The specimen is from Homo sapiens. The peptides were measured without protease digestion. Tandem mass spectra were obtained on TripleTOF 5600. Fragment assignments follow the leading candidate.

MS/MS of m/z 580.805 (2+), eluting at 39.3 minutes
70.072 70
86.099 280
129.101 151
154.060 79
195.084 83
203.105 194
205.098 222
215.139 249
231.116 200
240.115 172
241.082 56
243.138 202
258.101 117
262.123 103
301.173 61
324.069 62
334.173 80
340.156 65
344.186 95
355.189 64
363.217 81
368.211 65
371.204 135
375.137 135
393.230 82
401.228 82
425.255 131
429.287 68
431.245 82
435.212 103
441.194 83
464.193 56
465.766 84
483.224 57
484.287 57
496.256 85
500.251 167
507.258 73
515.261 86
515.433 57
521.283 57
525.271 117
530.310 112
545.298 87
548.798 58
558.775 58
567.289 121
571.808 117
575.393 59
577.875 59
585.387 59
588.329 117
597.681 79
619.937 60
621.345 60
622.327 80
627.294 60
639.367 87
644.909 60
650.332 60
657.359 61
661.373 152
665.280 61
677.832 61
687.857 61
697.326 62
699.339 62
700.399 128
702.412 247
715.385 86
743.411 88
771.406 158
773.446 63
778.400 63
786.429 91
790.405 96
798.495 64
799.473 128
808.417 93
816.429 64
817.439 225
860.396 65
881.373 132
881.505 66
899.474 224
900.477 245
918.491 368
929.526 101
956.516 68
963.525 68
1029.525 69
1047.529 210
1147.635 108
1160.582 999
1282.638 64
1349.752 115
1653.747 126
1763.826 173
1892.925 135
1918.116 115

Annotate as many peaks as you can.
205.098	y1 +W
262.123	y2 +G
661.373	y6
790.405	y7 +E
918.491	y8 +Q
1047.529	y9 +E
243.138	b2 +LE
899.474	b8
956.516	b9 +G
515.261	y5-H2O
900.477	y8-H2O
1029.525	y9-H2O
215.139	a2
571.808	parent-H2O++
86.099	imm(L/I)

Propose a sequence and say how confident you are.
{"LEQEKSLAGW": "fairly confident"}

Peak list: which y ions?
y1, y2, y6, y7, y8 and y9.

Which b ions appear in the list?
b2, b8 and b9.

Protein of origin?
Intermediate conductance calcium-activated potassium channel protein 4 (KCNN4, O15554), residues 19 to 28.